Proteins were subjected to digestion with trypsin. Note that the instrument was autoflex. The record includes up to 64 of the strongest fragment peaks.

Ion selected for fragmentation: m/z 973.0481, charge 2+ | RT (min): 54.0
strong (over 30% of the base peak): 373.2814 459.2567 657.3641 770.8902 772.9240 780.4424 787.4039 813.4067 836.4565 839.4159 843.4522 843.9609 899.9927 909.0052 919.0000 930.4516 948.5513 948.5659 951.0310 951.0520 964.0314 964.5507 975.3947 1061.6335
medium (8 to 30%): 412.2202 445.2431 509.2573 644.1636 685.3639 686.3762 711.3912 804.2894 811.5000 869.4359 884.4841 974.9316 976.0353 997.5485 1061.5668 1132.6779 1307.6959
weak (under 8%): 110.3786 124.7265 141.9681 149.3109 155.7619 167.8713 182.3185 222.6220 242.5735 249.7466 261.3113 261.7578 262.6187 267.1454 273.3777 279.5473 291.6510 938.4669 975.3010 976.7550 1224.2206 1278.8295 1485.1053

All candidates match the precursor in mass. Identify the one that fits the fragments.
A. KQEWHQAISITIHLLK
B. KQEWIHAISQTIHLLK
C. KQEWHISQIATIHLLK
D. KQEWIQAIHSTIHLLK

Answer: D
Number of matched b and y ions: 5 for A, 6 for B, 5 for C and 11 for D.

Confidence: 0.99
Annotated peaks: 373.2814: y3 | 657.3641: a5 | 685.3639: b5 | 780.4424: y13(2+) | 811.5000: y7 | 836.4565: y14-NH3(2+) | 843.4522: b14(2+) | 843.9609: b14(2+)+i | 899.9927: b15(2+) | 909.0052: y15(2+) | 948.5659: y8 | 964.0314: parent-H2O(2+) | 964.5507: parent-NH3(2+) | 997.5485: b8 | 1061.6335: y9 | 1132.6779: y10